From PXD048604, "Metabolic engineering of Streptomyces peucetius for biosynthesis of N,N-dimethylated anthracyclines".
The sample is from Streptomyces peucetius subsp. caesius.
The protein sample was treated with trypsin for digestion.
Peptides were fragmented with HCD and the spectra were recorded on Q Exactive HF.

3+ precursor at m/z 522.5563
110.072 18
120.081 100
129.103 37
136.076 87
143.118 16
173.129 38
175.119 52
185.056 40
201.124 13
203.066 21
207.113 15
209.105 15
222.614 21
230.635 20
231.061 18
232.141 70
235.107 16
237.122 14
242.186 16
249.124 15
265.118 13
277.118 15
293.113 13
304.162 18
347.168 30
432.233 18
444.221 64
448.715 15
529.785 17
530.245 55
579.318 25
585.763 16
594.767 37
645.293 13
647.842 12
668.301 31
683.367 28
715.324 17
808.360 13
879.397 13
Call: DDFEYAYSDRER
Estimated confidence: 99%
Elemental formula: C67H92N18O26
Precursor error: +2.6 ppm
Matched intensity: 54%
Backbone bonds with an ion: 7 of 11
Protein's organism: Streptomyces peucetius
Precursor neutral mass: 1564.647 Da
Labelled peaks: 120.081 imm F, 136.076 imm Y, 175.119 y1, 203.066 a2, 207.113 int YA-CO, 230.635 y3++, 231.061 b2, 235.107 int YA, 249.124 int FE-CO, 265.118 int EY-CO, 277.118 int FE, 293.113 int EY, 304.162 y2, 448.715 y7++, 530.245 y8++, 585.763 y9-H2O++, 594.767 y9++, 645.293 y5-NH3, 668.301 y10++, 808.360 y6-NH3, 879.397 y7-NH3